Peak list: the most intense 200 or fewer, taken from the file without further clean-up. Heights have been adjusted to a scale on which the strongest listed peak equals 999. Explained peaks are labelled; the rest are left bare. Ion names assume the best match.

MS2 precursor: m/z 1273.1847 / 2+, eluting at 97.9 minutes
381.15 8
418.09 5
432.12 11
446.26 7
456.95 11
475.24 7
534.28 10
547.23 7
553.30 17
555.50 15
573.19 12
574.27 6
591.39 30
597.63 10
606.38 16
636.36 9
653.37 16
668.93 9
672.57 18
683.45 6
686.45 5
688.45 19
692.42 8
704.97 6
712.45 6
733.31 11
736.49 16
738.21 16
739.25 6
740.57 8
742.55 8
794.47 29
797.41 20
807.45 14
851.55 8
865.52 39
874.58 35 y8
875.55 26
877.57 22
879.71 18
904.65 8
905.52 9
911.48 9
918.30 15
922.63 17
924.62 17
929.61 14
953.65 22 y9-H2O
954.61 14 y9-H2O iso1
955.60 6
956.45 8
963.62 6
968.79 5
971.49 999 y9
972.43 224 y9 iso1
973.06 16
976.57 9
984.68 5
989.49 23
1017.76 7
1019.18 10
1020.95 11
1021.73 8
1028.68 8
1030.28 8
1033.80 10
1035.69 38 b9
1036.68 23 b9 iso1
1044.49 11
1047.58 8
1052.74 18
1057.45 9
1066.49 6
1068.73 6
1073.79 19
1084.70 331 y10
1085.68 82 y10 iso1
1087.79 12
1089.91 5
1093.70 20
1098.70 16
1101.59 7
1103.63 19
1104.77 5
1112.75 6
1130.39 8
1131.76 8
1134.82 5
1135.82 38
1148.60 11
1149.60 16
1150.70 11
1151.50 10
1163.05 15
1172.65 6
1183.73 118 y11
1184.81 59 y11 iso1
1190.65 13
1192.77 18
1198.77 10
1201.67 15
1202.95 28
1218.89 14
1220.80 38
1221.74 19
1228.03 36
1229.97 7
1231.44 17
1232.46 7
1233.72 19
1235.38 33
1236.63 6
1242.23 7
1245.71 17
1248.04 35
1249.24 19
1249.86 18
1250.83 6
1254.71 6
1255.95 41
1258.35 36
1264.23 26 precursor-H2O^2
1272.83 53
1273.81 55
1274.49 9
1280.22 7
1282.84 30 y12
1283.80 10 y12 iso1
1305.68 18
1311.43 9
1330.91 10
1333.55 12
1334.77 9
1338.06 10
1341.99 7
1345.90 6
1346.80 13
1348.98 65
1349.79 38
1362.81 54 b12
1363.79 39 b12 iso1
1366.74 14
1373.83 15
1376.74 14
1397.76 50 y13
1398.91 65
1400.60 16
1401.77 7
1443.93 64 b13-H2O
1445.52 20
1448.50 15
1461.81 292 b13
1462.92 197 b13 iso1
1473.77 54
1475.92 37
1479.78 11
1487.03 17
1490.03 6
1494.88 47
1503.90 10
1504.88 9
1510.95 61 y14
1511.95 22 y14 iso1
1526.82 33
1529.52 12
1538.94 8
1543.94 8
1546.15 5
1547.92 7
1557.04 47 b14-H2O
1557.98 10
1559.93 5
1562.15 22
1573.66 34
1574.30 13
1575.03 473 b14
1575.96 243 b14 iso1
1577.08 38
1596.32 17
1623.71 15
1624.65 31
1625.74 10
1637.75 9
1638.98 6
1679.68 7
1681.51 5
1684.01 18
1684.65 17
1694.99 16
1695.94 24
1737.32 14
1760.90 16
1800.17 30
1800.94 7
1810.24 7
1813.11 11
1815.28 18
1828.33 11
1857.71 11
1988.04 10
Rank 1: IFLQYADALLDVVIPGEEGIVDR (prob. 99%)
Molecular formula: C117H185N27O36 | Theoretical neutral mass: 2544.3476 Da | Precursor error: +2.9 ppm | Backbone bonds with an ion: 7 of 22 | Source protein: NAD-specific glutamate dehydrogenase (Tb09.160.4310, Q38EX6)

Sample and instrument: Origin (species): Trypanosoma brucei brucei TREU927. Sample conditions: strain: TREU927; material: affinity-purified mitoribosomal small subunit assembly intermediate. Digested with trypsin. Spectra were acquired on LTQ Orbitrap Elite. Fragment masses are of low resolution, good to about 0.5 m/z.